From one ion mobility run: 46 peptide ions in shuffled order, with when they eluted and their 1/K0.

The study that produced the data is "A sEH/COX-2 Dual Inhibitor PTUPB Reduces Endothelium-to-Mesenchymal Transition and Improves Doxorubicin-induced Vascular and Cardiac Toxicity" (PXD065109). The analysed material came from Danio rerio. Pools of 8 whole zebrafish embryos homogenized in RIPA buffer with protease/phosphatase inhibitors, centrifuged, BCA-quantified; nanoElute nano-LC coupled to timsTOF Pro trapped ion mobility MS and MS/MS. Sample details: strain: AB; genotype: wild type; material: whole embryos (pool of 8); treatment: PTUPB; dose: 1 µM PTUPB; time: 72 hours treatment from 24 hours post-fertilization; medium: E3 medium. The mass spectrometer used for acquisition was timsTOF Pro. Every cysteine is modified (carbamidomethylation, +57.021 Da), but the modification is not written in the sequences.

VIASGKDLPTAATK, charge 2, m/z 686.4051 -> 1/K0 0.982, RT 26.1 min
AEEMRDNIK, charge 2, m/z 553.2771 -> 1/K0 0.843, RT 19.6 min
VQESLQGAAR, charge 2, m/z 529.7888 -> 1/K0 0.817, RT 21.8 min
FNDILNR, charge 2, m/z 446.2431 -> 1/K0 0.776, RT 31.4 min
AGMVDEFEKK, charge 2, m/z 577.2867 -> 1/K0 0.862, RT 28.0 min
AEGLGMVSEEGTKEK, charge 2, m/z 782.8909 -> 1/K0 1.056, RT 27.1 min
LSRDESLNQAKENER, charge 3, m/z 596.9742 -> 1/K0 0.844, RT 20.2 min
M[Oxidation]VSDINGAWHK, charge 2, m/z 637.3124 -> 1/K0 0.904, RT 26.5 min
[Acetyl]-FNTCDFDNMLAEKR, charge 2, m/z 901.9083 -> 1/K0 1.087, RT 62.6 min
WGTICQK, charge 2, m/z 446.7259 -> 1/K0 0.768, RT 25.2 min
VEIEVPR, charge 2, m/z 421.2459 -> 1/K0 0.736, RT 32.0 min
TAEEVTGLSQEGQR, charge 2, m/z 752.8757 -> 1/K0 0.951, RT 25.9 min
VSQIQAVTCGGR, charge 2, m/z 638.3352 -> 1/K0 0.884, RT 26.4 min
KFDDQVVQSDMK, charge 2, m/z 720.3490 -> 1/K0 0.944, RT 49.7 min
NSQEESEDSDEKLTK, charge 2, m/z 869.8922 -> 1/K0 1.033, RT 19.1 min
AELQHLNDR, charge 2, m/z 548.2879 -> 1/K0 0.854, RT 21.3 min
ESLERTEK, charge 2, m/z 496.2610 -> 1/K0 0.804, RT 15.8 min
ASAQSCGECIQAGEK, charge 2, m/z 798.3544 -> 1/K0 0.969, RT 21.3 min
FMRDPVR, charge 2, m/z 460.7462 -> 1/K0 0.776, RT 23.5 min
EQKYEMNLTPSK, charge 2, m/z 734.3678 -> 1/K0 0.974, RT 28.1 min
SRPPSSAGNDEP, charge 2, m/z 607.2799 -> 1/K0 0.842, RT 18.7 min
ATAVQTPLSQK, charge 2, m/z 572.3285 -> 1/K0 0.860, RT 26.6 min
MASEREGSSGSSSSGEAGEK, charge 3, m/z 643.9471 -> 1/K0 0.772, RT 16.3 min
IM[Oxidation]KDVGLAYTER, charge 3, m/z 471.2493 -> 1/K0 0.780, RT 27.7 min
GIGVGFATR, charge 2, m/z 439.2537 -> 1/K0 0.772, RT 33.2 min
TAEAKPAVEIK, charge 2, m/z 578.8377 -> 1/K0 0.899, RT 23.6 min
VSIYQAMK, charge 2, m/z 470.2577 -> 1/K0 0.791, RT 31.9 min
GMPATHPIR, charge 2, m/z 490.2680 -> 1/K0 0.817, RT 22.2 min
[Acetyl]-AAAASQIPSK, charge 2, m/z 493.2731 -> 1/K0 0.833, RT 19.5 min
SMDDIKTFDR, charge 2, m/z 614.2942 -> 1/K0 0.909, RT 29.5 min
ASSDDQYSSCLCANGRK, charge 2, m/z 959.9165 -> 1/K0 1.072, RT 23.6 min
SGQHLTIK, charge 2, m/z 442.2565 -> 1/K0 0.755, RT 20.4 min
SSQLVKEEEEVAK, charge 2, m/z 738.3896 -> 1/K0 1.006, RT 26.2 min
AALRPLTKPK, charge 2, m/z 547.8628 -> 1/K0 0.882, RT 22.0 min
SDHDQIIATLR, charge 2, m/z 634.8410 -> 1/K0 0.910, RT 32.6 min
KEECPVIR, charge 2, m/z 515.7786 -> 1/K0 0.807, RT 20.9 min
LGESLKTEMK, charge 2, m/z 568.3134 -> 1/K0 0.898, RT 25.9 min
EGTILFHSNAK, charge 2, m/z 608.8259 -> 1/K0 0.907, RT 28.4 min
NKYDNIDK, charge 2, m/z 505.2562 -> 1/K0 0.790, RT 18.4 min
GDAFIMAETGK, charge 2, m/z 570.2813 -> 1/K0 0.845, RT 34.6 min
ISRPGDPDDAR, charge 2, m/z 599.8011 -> 1/K0 0.875, RT 19.6 min
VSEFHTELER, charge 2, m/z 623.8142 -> 1/K0 0.921, RT 27.4 min
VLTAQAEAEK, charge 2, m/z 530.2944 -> 1/K0 0.848, RT 21.8 min
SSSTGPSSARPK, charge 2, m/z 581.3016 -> 1/K0 0.844, RT 14.9 min
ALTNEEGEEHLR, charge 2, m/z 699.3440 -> 1/K0 0.944, RT 23.2 min
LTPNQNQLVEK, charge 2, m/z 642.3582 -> 1/K0 0.914, RT 26.2 min